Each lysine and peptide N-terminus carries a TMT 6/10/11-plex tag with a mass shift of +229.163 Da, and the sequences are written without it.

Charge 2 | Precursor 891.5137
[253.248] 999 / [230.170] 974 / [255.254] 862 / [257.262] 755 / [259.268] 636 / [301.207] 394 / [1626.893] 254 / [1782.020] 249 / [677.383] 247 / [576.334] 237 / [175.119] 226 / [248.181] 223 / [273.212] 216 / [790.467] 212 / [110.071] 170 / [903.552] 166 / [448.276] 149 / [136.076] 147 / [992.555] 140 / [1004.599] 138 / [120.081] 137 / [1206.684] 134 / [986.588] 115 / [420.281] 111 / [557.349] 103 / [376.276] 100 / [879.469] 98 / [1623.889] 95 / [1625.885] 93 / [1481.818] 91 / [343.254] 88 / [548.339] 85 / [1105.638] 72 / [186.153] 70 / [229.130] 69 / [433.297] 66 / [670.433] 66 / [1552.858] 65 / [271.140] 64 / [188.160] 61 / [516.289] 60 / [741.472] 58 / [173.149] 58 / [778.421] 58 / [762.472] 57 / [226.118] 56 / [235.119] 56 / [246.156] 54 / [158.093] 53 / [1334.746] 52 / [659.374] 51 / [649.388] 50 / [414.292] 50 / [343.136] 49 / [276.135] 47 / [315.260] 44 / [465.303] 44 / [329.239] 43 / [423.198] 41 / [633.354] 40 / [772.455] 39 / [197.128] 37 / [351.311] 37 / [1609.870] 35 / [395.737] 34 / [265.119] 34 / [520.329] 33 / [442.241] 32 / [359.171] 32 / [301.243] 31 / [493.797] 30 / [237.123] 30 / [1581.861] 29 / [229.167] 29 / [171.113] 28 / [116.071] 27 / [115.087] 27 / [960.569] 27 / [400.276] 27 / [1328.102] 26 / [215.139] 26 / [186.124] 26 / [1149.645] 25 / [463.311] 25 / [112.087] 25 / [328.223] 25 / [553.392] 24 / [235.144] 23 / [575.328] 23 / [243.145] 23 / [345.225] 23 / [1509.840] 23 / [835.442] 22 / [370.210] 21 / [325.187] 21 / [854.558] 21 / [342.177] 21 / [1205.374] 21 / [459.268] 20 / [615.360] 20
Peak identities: [(175.12, "y1 +R"), (246.16, "y2 +A"), (345.23, "y3 +V"), (459.27, "y4 +N"), (516.29, "y5 +G"), (615.36, "y6 +V"), (778.42, "y7 +Y"), (879.47, "y8 +T"), (992.56, "y9 +L"), (1105.64, "y10 +L"), (1206.68, "y11 +T"), (1334.75, "y12 +Q"), (1481.82, "y13 +F"), (301.21, "b1 +A"), (448.28, "b2 +F"), (576.33, "b3 +Q"), (677.38, "b4 +T"), (790.47, "b5 +L"), (903.55, "b6 +L"), (1004.60, "b7 +T"), (158.09, "y1-NH3"), (229.13, "y2-NH3"), (442.24, "y4-NH3"), (659.37, "b4-H2O"), (772.46, "b5-H2O"), (986.59, "b7-H2O"), (1149.65, "b8-H2O"), (273.21, "a1"), (420.28, "a2"), (548.34, "a3"), (649.39, "a4"), (762.47, "a5"), (1782.02, "p"), (271.14, "VGN internal"), (328.22, "TLL internal"), (342.18, "GNVA internal"), (370.21, "VGNV internal"), (112.09, "immonium R-NH3"), (120.08, "immonium F"), (136.08, "immonium Y"), (230.17, "whole tag")]
Peptide call: AFQTLLTYVGNVAR (0.99)
Modifications: only the fixed ones; Molecular formula: C79[13C]4H133N20[15N]O22; Calculated monoisotopic mass: 1781.0039 Da; Precursor mass error: +5.0 ppm; Cleavages seen: 13 of 13; Residues whose order the peaks leave open: none

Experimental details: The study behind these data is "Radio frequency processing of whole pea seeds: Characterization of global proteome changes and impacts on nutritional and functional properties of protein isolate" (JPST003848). Species of origin: Lathyrus oleraceus subsp. oleraceus. The sample: material: seed protein isolate. Digestion protease: trypsin. Acquisition instrument: Q Exactive.